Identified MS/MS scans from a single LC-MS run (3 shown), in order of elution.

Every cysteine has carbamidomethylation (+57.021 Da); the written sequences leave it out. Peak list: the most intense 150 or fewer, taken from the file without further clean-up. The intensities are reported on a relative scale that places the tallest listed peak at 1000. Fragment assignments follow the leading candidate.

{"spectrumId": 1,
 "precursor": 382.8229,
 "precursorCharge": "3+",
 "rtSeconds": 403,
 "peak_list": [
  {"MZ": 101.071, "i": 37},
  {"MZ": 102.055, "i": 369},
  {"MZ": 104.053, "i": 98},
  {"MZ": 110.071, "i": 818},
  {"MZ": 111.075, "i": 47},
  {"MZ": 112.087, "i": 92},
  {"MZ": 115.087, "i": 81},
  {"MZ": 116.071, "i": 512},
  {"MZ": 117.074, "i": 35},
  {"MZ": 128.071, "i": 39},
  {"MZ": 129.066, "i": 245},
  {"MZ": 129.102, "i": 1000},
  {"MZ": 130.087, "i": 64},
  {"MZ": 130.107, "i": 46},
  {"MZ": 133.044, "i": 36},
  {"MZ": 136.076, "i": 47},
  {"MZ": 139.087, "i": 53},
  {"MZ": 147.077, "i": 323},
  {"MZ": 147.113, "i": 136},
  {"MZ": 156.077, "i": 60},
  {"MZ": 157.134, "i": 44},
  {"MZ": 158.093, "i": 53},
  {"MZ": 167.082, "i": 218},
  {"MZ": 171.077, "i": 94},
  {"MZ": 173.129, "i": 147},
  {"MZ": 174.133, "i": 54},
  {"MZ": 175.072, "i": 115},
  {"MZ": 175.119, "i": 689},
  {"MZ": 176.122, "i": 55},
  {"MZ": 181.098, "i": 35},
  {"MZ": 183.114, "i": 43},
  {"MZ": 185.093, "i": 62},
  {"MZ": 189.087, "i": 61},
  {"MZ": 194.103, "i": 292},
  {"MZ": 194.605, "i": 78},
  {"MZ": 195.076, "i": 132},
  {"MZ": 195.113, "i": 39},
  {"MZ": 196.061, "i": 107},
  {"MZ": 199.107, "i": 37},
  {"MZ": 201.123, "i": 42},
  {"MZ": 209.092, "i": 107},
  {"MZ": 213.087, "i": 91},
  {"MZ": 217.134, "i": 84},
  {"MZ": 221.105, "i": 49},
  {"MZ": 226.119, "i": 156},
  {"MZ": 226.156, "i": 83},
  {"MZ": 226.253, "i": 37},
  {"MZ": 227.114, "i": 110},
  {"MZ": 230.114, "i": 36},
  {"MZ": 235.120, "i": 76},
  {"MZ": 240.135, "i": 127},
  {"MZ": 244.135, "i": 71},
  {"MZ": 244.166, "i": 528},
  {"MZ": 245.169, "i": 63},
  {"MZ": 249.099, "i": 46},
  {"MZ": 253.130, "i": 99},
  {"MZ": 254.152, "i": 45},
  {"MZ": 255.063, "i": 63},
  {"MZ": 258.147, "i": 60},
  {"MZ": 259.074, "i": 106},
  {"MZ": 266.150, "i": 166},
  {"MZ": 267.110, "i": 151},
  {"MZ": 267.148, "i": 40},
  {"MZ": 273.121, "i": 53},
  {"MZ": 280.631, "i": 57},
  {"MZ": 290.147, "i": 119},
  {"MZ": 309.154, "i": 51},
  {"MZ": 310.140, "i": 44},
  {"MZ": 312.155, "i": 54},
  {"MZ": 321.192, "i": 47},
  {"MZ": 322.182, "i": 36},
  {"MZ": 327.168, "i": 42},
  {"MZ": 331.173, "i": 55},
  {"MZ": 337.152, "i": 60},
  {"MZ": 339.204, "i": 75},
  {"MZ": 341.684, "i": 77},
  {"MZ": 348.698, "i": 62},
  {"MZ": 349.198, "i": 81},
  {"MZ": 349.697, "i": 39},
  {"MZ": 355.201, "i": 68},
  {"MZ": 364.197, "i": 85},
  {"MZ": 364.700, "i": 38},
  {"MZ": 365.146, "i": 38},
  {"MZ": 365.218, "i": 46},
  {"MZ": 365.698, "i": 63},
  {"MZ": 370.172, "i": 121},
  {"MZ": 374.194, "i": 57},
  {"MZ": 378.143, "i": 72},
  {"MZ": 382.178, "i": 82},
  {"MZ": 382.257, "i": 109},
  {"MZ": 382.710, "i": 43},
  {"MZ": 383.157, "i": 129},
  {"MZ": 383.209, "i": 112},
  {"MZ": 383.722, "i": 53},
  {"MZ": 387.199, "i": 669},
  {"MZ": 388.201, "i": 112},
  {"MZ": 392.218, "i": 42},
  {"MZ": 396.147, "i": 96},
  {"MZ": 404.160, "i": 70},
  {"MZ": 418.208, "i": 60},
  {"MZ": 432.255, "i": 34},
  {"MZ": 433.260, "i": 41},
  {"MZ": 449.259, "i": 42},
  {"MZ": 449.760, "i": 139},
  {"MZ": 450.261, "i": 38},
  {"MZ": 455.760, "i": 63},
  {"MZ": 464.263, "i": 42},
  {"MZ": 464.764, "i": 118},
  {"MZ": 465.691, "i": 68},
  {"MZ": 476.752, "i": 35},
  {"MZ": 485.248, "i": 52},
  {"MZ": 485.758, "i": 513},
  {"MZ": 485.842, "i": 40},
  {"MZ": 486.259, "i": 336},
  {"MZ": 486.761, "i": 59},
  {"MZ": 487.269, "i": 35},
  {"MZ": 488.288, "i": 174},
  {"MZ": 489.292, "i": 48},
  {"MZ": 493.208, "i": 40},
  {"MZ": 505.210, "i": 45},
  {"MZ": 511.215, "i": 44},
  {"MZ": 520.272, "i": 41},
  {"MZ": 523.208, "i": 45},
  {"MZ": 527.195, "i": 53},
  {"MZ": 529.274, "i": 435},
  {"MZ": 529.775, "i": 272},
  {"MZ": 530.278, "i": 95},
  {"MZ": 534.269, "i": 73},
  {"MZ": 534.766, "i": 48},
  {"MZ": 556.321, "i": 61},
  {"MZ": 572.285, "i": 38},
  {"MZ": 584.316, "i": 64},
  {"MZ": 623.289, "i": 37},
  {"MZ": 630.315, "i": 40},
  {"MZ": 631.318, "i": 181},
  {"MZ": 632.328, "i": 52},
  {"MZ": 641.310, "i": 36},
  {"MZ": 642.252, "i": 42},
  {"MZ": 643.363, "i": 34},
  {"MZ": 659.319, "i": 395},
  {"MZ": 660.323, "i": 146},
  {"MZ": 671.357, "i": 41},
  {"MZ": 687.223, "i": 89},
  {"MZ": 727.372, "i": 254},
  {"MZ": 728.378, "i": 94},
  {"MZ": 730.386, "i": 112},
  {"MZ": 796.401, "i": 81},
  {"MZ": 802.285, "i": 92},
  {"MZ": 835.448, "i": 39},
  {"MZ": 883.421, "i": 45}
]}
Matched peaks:
y1 116.071
y2 253.130
y4 511.215
y5 642.252
y6 802.285
y7(2+) 465.691
y8(2+) 523.208
b4 505.210
y2-H2O 235.120
y4-H2O 493.208
b3-H2O 327.168
a2 189.087
imm(E) 102.055
imm(M) 104.053
imm(H) 110.071
imm(C(cam)) 133.044
imm(H) M+1 111.075
y1 M+1 117.074
Suggested sequence: TDKCMEEHP, probability 0.90
Elemental formula: C45H71N13O18S2 | Calculated mass: 1145.4481 Da | Precursor error: -1.1 ppm | Explained intensity: 15% | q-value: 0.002 | Order taken from the database: none

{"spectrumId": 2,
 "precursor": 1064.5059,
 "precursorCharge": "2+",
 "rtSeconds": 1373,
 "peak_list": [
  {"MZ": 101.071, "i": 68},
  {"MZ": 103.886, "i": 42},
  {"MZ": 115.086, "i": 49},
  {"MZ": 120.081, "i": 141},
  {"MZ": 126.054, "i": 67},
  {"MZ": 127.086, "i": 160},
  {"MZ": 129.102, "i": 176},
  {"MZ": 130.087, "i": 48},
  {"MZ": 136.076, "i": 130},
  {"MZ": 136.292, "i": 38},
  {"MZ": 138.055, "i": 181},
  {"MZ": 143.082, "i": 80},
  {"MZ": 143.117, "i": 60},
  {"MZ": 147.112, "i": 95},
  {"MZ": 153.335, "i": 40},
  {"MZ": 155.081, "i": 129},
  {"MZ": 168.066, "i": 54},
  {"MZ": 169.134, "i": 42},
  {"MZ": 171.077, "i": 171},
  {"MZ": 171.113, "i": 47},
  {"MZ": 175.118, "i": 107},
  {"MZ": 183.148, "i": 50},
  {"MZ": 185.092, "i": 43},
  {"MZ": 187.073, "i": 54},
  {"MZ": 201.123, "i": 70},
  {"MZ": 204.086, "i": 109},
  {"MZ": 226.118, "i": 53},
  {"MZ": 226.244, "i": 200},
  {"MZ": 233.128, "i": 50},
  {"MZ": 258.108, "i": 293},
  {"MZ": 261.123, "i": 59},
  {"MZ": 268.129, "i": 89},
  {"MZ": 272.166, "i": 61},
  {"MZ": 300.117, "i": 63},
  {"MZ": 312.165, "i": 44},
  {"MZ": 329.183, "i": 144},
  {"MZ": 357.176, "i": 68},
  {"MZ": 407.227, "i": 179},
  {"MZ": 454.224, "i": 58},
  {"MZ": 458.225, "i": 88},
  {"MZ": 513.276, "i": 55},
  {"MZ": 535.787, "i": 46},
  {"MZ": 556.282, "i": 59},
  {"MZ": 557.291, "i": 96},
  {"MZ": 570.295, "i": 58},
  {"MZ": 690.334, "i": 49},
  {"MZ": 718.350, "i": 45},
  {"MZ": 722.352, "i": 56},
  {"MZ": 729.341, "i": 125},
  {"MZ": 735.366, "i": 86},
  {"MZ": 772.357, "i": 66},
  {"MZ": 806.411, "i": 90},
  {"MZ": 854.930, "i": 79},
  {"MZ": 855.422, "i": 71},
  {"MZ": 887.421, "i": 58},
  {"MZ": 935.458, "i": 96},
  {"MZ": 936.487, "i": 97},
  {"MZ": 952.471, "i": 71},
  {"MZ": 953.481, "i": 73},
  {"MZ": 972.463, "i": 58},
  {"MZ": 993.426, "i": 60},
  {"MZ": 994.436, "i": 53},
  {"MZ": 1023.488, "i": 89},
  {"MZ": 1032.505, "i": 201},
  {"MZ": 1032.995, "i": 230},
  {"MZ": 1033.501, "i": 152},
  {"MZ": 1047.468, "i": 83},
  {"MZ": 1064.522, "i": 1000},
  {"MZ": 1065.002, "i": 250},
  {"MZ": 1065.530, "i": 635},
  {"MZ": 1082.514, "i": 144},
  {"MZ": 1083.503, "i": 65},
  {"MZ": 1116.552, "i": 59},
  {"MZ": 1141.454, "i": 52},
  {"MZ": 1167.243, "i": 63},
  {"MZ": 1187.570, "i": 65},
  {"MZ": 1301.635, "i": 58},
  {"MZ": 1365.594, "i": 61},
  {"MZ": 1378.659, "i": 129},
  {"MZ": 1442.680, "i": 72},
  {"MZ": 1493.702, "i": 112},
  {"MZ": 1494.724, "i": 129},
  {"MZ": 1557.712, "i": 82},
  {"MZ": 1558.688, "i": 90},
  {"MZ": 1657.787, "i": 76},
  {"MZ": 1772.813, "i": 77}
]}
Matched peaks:
y1 147.112
y3 407.227
y6 735.366
y7 806.411
y8 935.458
y9 1082.514
y13 1442.680
y14 1557.712
b2 187.073
b3 258.108
b4 357.176
b5 458.225
y1-H2O 129.102
y1-NH3 130.087
y6-NH3 718.350
y14-CH4SO 1493.702
b17-CH4SO 1657.787
a4 329.183
precursor-CH4SO(2+) 1032.505
imm(F) 120.081
imm(Y) 136.076
Suggested sequence: ADAVTLDGGM[Oxidation]VFEAGRDPYK, probability 0.99
Elemental formula: C92H142N24O32S | Calculated mass: 2126.9943 Da | Precursor error: +1.4 ppm | Explained intensity: 26% | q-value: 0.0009 | Order taken from the database: A1-D2, G8-V11, G15-D17, P18-Y19

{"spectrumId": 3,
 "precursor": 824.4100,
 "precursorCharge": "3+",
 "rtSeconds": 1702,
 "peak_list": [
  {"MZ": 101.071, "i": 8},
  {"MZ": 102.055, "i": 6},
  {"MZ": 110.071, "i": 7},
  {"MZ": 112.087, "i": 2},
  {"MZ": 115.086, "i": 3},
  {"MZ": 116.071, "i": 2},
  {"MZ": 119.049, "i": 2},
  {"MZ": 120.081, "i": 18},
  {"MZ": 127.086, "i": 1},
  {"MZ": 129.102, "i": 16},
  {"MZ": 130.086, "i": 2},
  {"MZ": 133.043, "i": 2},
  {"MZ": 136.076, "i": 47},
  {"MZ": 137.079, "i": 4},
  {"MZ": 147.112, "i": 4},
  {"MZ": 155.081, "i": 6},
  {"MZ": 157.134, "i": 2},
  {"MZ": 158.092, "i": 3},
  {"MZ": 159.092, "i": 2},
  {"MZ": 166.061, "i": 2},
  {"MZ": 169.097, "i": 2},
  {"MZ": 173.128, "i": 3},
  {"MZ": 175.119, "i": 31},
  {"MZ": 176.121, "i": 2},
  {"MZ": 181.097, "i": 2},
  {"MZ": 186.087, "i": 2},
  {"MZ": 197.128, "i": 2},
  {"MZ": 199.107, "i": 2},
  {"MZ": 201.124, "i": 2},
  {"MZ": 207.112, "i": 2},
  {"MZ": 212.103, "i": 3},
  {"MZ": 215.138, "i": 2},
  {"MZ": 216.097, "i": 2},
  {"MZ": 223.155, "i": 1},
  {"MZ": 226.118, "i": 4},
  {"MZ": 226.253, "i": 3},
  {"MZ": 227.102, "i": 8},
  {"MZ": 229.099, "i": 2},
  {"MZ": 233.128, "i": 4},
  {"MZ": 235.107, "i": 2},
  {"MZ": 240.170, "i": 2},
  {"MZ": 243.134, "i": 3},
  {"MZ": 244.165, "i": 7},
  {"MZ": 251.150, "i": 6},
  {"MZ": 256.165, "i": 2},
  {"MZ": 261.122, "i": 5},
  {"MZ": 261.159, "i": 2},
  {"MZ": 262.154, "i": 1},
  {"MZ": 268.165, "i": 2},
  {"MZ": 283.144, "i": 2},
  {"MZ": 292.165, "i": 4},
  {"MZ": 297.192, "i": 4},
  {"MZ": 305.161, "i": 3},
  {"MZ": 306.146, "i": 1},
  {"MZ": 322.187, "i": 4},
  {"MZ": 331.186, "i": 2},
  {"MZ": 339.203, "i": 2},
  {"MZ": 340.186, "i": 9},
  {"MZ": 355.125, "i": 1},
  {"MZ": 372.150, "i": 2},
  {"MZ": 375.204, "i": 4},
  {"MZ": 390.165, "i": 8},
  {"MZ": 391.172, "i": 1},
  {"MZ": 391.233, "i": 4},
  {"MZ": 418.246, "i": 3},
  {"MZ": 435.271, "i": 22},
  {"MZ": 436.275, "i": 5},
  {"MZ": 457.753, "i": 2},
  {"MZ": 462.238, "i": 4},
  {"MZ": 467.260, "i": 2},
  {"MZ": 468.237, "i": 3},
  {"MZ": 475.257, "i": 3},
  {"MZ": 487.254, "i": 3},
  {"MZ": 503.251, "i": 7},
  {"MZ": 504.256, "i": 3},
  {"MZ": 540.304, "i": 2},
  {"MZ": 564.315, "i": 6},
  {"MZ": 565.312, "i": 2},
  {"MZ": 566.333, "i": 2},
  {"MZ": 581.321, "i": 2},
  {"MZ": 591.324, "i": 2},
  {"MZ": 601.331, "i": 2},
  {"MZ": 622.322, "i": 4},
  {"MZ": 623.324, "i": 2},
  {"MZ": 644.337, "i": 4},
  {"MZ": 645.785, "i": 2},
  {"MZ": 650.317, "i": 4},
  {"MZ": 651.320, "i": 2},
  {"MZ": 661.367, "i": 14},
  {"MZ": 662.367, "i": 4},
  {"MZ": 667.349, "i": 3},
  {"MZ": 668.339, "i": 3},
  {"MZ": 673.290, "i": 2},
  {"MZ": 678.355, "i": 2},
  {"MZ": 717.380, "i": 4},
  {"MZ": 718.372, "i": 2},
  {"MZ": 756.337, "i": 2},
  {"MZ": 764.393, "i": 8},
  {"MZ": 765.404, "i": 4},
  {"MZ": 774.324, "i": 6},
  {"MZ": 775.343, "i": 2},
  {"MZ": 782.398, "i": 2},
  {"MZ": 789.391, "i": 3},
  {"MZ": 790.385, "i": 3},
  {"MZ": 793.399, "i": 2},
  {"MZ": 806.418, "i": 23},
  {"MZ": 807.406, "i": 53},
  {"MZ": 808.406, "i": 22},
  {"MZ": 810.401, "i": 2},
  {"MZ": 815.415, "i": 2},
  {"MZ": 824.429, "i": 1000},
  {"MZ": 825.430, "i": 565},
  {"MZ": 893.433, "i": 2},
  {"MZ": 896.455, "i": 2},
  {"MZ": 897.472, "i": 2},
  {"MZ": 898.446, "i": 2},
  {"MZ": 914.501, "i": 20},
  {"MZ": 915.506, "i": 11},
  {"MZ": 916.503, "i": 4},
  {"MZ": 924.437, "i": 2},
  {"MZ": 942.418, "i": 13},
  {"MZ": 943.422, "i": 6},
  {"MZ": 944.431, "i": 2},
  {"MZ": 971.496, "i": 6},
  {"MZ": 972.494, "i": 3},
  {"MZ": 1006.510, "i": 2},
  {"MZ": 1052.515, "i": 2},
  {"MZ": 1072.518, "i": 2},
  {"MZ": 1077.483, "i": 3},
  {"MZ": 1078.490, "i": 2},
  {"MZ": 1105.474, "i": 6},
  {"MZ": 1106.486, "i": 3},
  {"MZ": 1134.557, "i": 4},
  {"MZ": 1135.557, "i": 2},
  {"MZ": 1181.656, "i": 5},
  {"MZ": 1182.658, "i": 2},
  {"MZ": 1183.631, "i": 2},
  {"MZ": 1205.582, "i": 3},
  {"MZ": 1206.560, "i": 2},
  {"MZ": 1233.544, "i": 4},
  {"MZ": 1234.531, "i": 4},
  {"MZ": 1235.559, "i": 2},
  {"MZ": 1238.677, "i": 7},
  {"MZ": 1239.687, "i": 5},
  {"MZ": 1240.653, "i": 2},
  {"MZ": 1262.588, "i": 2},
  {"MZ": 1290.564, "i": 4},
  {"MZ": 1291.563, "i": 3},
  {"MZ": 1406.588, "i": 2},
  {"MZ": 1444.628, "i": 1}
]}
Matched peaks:
y1 147.112
y3 375.204
y4 462.238
y8 914.501
y8(2+) 457.753
y11 1181.656
y11(2+) 591.324
y12 1238.677
b6 774.324
b8 942.418
b9 1105.474
b10 1233.544
b11 1290.564
b11(2+) 645.785
b13 1444.628
y1-H2O 129.102
y1-NH3 130.086
y2-NH3 261.122
y8-NH3 897.472
a1 102.055
a9 1077.483
GPG internal 212.103
PGI internal 268.165
IPE internal 340.186
PELLS internal 540.304
imm(Q) 101.071
imm(R-NH3) 112.087
imm(Y) 136.076
imm(Y) M+1 137.079
y8 M+1 915.506
y8 M+2 916.503
b8 M+1 943.422
b8 M+2 944.431
a9 M+1 1078.490
b9 M+1 1106.486
y11 M+1 1182.658
y12 M+1 1239.687
b11 M+1 1291.563
Suggested sequence: EREEETPAYQGPGIPELLSPMK, probability 0.90
Elemental formula: C108H171N27O37S | Calculated mass: 2470.2050 Da | Precursor error: +1.3 ppm | Explained intensity: 10% | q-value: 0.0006 | Order taken from the database: E1-T6, P7-A8, P12-G13, P15-L18, P20-M21

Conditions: Proteins were digested with trypsin. Spectrometer: Orbitrap Exploris 480.